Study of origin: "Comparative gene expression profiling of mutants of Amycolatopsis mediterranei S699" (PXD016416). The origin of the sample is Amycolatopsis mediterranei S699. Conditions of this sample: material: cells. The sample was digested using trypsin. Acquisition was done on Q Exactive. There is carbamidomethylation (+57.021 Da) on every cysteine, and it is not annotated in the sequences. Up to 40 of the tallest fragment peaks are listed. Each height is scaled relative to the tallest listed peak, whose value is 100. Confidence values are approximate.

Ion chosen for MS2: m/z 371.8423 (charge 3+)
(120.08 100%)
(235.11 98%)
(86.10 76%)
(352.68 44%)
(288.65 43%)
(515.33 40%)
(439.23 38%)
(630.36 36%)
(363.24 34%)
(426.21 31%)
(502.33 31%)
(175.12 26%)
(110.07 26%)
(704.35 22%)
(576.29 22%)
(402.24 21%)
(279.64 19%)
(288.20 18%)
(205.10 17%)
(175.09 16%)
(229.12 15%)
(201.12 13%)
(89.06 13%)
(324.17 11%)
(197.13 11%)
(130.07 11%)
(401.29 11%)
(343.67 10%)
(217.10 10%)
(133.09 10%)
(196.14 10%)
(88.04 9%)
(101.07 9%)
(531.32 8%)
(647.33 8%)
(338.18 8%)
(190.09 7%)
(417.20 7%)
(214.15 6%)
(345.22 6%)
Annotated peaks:
* 175.12 = y1 +R
* 338.18 = y2 +Y
* 439.23 = y3 +T
* 576.29 = y4 +H
* 288.65 = y4++
* 647.33 = y5 +A
* 324.17 = y5++
* 704.35 = y6 +G
* 352.68 = y6++
* 426.21 = y7++ +F
* 279.64 = y4-H2O++
* 343.67 = y6-H2O++
* 417.20 = y7-H2O++
* 88.04 = a1
* 235.11 = a2
* 205.10 = int FG
* 110.07 = H immonium
* 120.08 = F immonium
Top candidate: DFFGAHTYR, almost certain, 99%
Molecular formula: C52H68N14O14 | Calculated mass: 1112.5039 Da | Matched intensity: 57% | Source protein: 6-phosphogluconate dehydrogenase, decarboxylating (RAM_02020, A0A9R0NQT7) | Residues: 449-457 | Taxon: Amycolatopsis mediterranei | Measured neutral mass: 1112.505 Da | Stretches of unproven order: D1-F2